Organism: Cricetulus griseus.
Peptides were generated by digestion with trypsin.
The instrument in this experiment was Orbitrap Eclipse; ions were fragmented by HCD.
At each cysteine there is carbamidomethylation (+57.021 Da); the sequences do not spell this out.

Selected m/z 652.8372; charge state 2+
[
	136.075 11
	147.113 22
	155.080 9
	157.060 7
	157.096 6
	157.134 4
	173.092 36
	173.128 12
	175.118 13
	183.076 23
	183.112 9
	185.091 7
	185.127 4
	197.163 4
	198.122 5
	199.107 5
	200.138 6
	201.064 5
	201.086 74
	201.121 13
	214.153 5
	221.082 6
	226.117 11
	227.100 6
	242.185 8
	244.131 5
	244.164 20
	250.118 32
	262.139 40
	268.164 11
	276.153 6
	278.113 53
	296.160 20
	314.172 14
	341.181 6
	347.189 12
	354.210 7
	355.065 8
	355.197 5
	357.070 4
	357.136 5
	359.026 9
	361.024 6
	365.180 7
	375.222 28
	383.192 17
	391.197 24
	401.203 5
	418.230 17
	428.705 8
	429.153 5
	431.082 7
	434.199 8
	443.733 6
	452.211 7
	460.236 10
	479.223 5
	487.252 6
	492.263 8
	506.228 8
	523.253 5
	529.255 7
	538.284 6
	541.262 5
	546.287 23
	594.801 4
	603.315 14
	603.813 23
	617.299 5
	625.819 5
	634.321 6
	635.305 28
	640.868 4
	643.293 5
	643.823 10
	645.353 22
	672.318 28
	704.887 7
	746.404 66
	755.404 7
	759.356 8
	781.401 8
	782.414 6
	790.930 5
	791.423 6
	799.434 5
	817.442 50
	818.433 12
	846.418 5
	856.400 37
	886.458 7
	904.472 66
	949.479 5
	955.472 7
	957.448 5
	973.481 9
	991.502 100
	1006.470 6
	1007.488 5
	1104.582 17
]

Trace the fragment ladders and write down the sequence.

Neutral precursor mass: 1303.660 Da, from m/z 652.8372 at charge 2+.

y series, read from the C-terminus, starting from water plus a proton (19.018):
y1 147.113: +128.095 = K
y2 276.153: +129.040 = E
y3 347.189: +71.036 = A
y4 418.230: +71.041 = A
y5 546.287: +128.057 = Q
y6 645.353: +99.066 = V
y7 746.404: +101.051 = T
y8 817.442: +71.038 = A
y9 904.472: +87.030 = S
y10 991.502: +87.030 = S
y11 1104.582: +113.080 = L/I
From the last y ion up to MH+: 200.09 = perhaps A + E (order unknown)

b series, read from the N-terminus, beginning at a proton (1.007):
b2 201.086: +200.079 = perhaps A + E (order unknown)
b3 314.172: +113.086 = L/I
b4 401.203: +87.031 = S

Result: <gap 200.079>LSSATVQAAEK, incomplete where a mass is shown. L is written for L/I.

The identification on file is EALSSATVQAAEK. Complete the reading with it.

200.079 = EA (calculated 200.080)
Peptide mass: 1303.662 Da (calculated).

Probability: 0.99
Identified fragments:
- 147.113: y1+
- 157.134: int(AL-CO)
- 173.092: a2+
- 173.128: int(LS-CO)
- 183.076: b2-H2O+
- 183.112: int(LS-H2O)
- 185.127: int(AL)
- 201.086: b2+
- 201.121: int(LS)
- 276.153: y2+
- 296.160: b3-H2O+
- 314.172: b3+
- 347.189: y3+
- 383.192: b4-H2O+
- 401.203: b4+
- 418.230: y4+
- 443.733: y9-H2O++
- 487.252: y10-H2O++
- 529.255: y5-NH3+
- 541.262: b6-H2O+
- 546.287: y5+
- 643.823: prec-H2O++
- 645.353: y6+
- 746.404: y7+
- 799.434: y8-H2O+
- 817.442: y8+
- 886.458: y9-H2O+
- 904.472: y9+
- 973.481: y10-H2O+
- 991.502: y10+
- 1104.582: y11+
Likely co-fragmented peptide: KLPQKPTTLTNGETAATPSPDSEPK [z=4] - b2+ 242.185, y2+ 244.164, y4+ 460.236, y6+ 672.318, y7+ 759.356, y8+ 856.400, y9+ 957.448